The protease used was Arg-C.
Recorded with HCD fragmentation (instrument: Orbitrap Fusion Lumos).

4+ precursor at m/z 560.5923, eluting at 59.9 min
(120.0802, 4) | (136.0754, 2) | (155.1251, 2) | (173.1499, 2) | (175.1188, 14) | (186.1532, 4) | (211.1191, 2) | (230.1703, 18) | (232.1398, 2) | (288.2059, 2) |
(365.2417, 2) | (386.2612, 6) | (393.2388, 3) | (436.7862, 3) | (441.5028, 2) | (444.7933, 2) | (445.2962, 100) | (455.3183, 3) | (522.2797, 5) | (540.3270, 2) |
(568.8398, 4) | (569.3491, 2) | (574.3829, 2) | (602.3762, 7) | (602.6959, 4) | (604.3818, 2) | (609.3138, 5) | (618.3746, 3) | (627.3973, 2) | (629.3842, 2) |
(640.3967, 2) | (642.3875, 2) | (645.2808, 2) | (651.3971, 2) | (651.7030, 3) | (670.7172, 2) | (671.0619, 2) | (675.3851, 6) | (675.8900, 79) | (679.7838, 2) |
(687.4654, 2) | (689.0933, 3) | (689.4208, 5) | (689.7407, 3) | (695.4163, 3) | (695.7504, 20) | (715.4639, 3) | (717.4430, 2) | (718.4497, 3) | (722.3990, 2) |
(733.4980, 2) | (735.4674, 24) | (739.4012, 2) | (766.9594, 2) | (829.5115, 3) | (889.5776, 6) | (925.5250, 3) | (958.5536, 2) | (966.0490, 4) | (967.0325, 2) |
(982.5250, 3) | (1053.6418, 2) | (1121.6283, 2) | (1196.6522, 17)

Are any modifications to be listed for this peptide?
Yes. Mods: a TMT 6/10/11-plex tag on the N-terminus, a TMT 6/10/11-plex tag on K5 and a TMT 6/10/11-plex tag on K10.

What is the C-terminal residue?
Arginine, R.

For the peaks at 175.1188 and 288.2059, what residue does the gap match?
Gap 113.0871: leucine or isoleucine (L/I), residue mass 113.0841.

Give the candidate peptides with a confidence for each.
[TMT6plex]-YESLK[TMT6plex]GVDPK[TMT6plex]FLR
Estimated probability: 99%

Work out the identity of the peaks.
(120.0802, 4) imm(F) | (136.0754, 2) imm(Y) | (155.1251, 2) unknown | (173.1499, 2) unknown | (175.1188, 14) y1 | (186.1532, 4) unknown | (211.1191, 2) unknown | (230.1703, 18) cleaved tag | (232.1398, 2) unknown | (288.2059, 2) y2 |
(365.2417, 2) a1 | (386.2612, 6) unknown | (393.2388, 3) b1 | (436.7862, 3) y5-NH3++ | (441.5028, 2) unknown | (444.7933, 2) unknown | (445.2962, 100) y5++ | (455.3183, 3) PK[TMT6plex] internal | (522.2797, 5) b2 | (540.3270, 2) b5++ |
(568.8398, 4) b6++ | (569.3491, 2) unknown | (574.3829, 2) unknown | (602.3762, 7) b10+++ | (602.6959, 4) unknown | (604.3818, 2) unknown | (609.3138, 5) b3 | (618.3746, 3) b7++ | (627.3973, 2) unknown | (629.3842, 2) K[TMT6plex]GVD internal |
(640.3967, 2) unknown | (642.3875, 2) unknown | (645.2808, 2) unknown | (651.3971, 2) b11+++ | (651.7030, 3) unknown | (670.7172, 2) unknown | (671.0619, 2) unknown | (675.3851, 6) unknown | (675.8900, 79) b8++ | (679.7838, 2) unknown |
(687.4654, 2) unknown | (689.0933, 3) b12+++ | (689.4208, 5) unknown | (689.7407, 3) unknown | (695.4163, 3) unknown | (695.7504, 20) unknown | (715.4639, 3) unknown | (717.4430, 2) unknown | (718.4497, 3) unknown | (722.3990, 2) b4 |
(733.4980, 2) unknown | (735.4674, 24) unknown | (739.4012, 2) unknown | (766.9594, 2) unknown | (829.5115, 3) unknown | (889.5776, 6) y5 | (925.5250, 3) unknown | (958.5536, 2) unknown | (966.0490, 4) unknown | (967.0325, 2) unknown |
(982.5250, 3) unknown | (1053.6418, 2) unknown | (1121.6283, 2) unknown | (1196.6522, 17) unknown

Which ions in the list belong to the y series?
y1, y2 and y5.